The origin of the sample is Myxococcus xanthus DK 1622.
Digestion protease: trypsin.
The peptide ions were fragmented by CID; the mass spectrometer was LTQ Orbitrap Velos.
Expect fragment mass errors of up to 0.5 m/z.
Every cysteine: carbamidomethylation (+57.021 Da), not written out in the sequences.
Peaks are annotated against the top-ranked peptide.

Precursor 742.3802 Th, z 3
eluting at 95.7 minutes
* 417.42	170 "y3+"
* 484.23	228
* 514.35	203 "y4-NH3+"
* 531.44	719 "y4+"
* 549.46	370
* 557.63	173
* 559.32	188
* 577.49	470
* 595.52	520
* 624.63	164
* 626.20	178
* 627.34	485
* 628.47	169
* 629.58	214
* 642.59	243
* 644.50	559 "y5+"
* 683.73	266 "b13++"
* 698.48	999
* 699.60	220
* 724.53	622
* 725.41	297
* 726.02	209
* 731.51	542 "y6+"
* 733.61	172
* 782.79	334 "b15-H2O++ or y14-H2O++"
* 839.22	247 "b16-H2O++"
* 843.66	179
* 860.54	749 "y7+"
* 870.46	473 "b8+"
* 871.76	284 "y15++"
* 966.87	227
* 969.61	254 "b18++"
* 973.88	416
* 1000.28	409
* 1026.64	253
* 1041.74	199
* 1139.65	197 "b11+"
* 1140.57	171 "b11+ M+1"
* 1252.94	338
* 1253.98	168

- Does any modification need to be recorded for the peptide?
  No, there is none to report.

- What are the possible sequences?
  NAANLCPEPTALIESLNELR
Reliability: firm, 99%
Runners-up: none

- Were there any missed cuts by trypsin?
  The peptide contains none.

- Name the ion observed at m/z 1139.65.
  Peak m/z 1139.65 -> b11+: the first 11 residues (NAANLCPEPTA), charge 1+.